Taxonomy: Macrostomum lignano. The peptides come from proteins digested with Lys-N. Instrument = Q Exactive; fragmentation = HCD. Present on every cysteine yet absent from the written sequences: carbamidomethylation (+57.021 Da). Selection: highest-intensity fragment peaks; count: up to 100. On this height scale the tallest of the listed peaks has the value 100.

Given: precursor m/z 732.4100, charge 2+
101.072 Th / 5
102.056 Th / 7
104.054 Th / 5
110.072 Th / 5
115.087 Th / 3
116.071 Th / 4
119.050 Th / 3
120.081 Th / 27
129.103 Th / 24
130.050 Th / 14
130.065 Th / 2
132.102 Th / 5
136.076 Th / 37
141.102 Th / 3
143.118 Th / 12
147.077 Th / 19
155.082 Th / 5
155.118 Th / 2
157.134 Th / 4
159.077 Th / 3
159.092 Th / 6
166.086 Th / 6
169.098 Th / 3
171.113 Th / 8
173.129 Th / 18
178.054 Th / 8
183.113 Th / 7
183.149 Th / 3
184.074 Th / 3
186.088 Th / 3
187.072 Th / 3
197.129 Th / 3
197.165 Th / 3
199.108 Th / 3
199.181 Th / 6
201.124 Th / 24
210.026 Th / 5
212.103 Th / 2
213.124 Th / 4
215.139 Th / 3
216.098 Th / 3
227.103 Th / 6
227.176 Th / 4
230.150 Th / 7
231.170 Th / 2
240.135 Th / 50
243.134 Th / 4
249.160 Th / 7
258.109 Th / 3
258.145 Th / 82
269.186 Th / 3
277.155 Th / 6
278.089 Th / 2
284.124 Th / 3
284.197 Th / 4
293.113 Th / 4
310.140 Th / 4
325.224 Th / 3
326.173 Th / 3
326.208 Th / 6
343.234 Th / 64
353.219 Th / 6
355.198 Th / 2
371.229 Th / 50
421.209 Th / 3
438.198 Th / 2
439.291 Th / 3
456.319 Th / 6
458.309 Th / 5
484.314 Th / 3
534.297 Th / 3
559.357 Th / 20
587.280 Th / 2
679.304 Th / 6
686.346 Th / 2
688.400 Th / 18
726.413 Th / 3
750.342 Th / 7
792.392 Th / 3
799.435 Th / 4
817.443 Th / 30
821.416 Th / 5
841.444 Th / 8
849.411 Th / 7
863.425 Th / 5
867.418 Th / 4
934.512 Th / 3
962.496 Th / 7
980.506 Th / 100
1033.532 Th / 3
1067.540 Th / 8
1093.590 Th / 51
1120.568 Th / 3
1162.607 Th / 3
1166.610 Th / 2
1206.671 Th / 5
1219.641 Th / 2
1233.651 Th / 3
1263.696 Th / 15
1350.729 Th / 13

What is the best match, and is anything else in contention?
  ISGLIYEETRAVL | 99%

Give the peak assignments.
y8+	980.51
b3+	258.15
a4+	343.23
y9+	1093.59
b4+	371.23
b3-H2O+	240.14
Y immonium	136.08
y7+	817.44
b2+	201.12
y5+	559.36
a2+	173.13
y6+	688.40
y11+	1263.70
y12+	1350.73
int(GL-CO)	143.12
int(GL)	171.11
a3+	230.15
E immonium	102.06
y8-H2O+	962.50
int(IY-CO)	249.16
b2-H2O+	183.11
b4-H2O+	353.22
int(LI-CO)	199.18
a5+	456.32
int(IY)	277.16
y4+	458.31
y10+	1206.67
y1+	132.10
y3-H2O+	284.20
int(LI)	227.18
int(YE)	293.11
y7-H2O+	799.44
b10+	1162.61
b11+	1233.65
b5+	484.31
y2+	231.17

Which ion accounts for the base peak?
The peak at m/z 980.506 belongs to y8+, i.e. the last 8 residues (YEETRAVL), charge 1+.

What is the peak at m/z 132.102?
You are looking at y1+ at m/z 132.102, which corresponds to the last residue (L), charge 1+.

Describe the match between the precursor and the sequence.
That is an error of +1.6 ppm, since the calculated m/z is 732.4088.